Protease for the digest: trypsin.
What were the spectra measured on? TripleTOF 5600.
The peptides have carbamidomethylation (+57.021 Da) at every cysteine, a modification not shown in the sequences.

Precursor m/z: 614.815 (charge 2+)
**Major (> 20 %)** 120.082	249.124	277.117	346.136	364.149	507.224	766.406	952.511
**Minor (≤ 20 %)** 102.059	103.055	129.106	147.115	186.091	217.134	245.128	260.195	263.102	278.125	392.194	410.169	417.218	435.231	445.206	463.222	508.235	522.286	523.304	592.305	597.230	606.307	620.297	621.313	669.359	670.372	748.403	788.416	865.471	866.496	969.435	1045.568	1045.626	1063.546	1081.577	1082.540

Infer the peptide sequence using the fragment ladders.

Precursor neutral mass is 1227.615 Da (m/z 614.815, charge state 2+).

y ladder (C-terminus first), start = water + proton (19.018):
y1 147.115: +128.097 = K
y2 260.195: +113.080 = L/I
y4 522.286: +262.091 = possibly D + F, or M + M
y5 669.359: +147.073 = F
y6 766.406: +97.047 = P
y7 865.471: +99.065 = V
y8 952.511: +87.040 = S
Whole peptide (MH+) minus the last y ion: 276.11 = possibly E + F

We read the b series from the N-terminus, starting from a proton (1.007):
b2 277.117: +276.110 = possibly E + F
b3 364.149: +87.032 = S
b4 463.222: +99.073 = V
b ion 969.435: +506.213 = a gap (residues unknown)
From the final b ion to the whole peptide (MH+ minus water): 241.18 = possibly K + L/I

Together the steps give [276.110]SVPF[262.091]LK, with each open stretch written as its mass. Mass does not tell L from I, so L stands for either.

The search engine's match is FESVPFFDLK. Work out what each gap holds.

276.110 = FE (calculated 276.111)
262.091 = FD (calculated 262.095)
Whole peptide: calculated 1227.618 Da, measured 1227.615.

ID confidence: almost certain
Assigned peaks: 120.082 -> immonium F, 147.115 -> y1, 217.134 -> internal-PF-CO, 245.128 -> internal-PF, 249.124 -> a2, 260.195 -> y2, 263.102 -> internal-FD, 277.117 -> b2, 346.136 -> b3-H2O, 364.149 -> b3, 392.194 -> internal-PFF, 410.169 -> internal-FFD, 445.206 -> b4-H2O, 463.222 -> b4, 507.224 -> internal-PFFD, 522.286 -> y4, 606.307 -> prec-NH3^2, 669.359 -> y5, 748.403 -> y6-H2O, 766.406 -> y6, 865.471 -> y7, 952.511 -> y8, 969.435 -> b8, 1063.546 -> y9-H2O, 1081.577 -> y9, 1082.540 -> b9